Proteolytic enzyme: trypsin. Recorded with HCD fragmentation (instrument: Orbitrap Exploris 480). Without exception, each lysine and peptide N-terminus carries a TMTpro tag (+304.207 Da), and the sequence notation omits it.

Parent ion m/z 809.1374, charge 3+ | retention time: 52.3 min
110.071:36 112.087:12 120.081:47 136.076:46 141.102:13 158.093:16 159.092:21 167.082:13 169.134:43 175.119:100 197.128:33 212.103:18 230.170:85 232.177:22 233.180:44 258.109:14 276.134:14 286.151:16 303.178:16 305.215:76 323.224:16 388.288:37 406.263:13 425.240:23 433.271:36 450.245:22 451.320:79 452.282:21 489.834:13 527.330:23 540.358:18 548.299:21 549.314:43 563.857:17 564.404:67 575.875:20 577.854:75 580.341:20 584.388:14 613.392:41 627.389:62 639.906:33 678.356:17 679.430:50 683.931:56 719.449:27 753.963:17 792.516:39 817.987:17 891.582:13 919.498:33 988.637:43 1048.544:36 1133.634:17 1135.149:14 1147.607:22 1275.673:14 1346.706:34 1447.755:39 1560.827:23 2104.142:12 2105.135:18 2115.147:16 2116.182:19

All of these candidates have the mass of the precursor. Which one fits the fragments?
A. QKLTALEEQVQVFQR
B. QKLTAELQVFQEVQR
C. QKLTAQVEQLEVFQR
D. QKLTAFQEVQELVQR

QKLTAQVEQLEVFQR, listed as C.

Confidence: 0.99
Fragment assignments: 175.119: y1, 303.178: y2, 450.245: y3, 549.314: y4, 678.356: y5, 919.498: y7, 1048.544: y8, 1147.607: y9, 1275.673: y10, 1346.706: y11, 1447.755: y12, 1560.827: y13, 433.271: b1, 489.834: b3^2+, 540.358: b4^2+, 575.875: b5^2+, 639.906: b6^2+, 753.963: b8^2+, 817.987: b9^2+, 158.093: y1-NH3, 286.151: y2-NH3, 112.087: imm(R-NH3), 120.081: imm(F), 305.215: intact tag